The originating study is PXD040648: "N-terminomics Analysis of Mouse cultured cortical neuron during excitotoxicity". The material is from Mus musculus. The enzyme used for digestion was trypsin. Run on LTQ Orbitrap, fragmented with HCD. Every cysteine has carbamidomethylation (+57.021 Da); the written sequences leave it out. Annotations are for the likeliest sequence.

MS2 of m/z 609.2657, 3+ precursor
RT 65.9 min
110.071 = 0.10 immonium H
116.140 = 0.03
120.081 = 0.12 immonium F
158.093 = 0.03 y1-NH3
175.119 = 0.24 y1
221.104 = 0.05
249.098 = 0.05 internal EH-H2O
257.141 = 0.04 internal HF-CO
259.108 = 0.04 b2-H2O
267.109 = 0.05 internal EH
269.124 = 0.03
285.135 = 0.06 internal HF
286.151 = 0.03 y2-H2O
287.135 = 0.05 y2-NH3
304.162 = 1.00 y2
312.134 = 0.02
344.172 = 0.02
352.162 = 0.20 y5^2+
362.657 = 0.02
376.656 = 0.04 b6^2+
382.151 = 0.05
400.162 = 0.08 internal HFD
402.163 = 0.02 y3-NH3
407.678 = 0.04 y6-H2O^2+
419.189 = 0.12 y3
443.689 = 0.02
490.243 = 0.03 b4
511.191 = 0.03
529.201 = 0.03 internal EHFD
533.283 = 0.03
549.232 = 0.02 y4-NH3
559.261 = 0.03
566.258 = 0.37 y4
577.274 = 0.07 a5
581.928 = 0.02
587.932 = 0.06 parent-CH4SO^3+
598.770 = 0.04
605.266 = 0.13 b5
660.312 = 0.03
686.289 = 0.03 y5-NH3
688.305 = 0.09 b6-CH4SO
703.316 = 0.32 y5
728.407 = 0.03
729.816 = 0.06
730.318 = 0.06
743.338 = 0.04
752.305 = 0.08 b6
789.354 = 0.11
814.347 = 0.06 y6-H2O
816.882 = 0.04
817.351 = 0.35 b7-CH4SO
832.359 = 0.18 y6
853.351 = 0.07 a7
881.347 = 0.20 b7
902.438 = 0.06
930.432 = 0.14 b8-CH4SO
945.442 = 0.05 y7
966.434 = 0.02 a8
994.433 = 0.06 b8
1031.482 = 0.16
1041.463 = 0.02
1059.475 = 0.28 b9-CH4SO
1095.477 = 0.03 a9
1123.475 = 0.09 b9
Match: (ac)-SFGRDM(ox)ELEHFDER
Certainty: 0.99
Theoretical neutral mass: 1824.7737 Da
Intensity explained: 83%
Bonds covered: 10 of 13
Organism: Mus musculus
Neutral mass: 1824.775 Da